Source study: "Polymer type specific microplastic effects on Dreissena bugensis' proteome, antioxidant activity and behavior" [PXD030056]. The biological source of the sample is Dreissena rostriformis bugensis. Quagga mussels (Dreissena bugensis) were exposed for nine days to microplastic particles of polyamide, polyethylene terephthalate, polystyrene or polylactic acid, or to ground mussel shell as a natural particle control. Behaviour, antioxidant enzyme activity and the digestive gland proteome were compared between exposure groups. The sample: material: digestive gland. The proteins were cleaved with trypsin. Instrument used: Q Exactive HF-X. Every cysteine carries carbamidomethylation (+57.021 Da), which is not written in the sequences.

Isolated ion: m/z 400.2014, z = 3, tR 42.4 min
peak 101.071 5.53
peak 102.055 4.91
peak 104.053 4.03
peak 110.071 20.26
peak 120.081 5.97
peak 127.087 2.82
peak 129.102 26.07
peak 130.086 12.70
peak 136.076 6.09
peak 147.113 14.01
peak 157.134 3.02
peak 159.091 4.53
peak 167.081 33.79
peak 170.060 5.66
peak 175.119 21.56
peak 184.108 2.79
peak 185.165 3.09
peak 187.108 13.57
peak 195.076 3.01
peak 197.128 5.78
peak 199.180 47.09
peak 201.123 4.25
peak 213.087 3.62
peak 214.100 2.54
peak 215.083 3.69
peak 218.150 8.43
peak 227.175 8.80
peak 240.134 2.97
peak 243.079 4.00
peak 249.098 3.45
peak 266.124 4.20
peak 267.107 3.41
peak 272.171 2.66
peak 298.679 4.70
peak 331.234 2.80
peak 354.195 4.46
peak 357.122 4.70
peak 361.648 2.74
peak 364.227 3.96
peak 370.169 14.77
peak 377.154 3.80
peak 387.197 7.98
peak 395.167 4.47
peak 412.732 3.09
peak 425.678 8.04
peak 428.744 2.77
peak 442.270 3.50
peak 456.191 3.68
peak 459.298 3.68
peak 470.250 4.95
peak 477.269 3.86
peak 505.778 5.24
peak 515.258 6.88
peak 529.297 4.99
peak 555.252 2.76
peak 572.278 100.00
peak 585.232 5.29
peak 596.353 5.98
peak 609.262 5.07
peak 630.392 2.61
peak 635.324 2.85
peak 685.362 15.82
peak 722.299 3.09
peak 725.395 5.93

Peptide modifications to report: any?
No modification to report.

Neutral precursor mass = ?
Mass (neutral) 1197.582 Da, computed as (m/z − 1.00728) × 3.

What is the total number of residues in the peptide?
The peptide is 10 residues long.

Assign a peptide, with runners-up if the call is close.
QMDVEHQIAK
Confidence: 0.99

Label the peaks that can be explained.
a1 101.071
immonium E 102.055
immonium M 104.053
immonium H 110.071
y1-H2O 129.102
y1-NH3 130.086
y1 147.113
y2-NH3 201.123
y2 218.150
b2-NH3 243.079
y5++ 298.679
y3 331.234
y6-H2O++ 354.195
b3-H2O 357.122
b6-H2O++ 361.648
internal-EHQ-H2O 377.154
internal-EHQ 395.167
y7++ 412.732
b7-H2O++ 425.678
y4-NH3 442.270
b4-H2O 456.191
y8++ 470.250
b5-H2O 585.232
y5 596.353
b6-H2O 722.299
y6 725.395

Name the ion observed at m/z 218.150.
The peak at m/z 218.150 is assigned to y2, which represents the last 2 residues (AK), charge 1+.

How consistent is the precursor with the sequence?
m/z calculated: 400.2010. Resulting error: +1.0 ppm.

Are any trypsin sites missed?
Missed sites: 0.

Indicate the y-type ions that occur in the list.
y1, y2, y3, y5, y6, y7 and y8.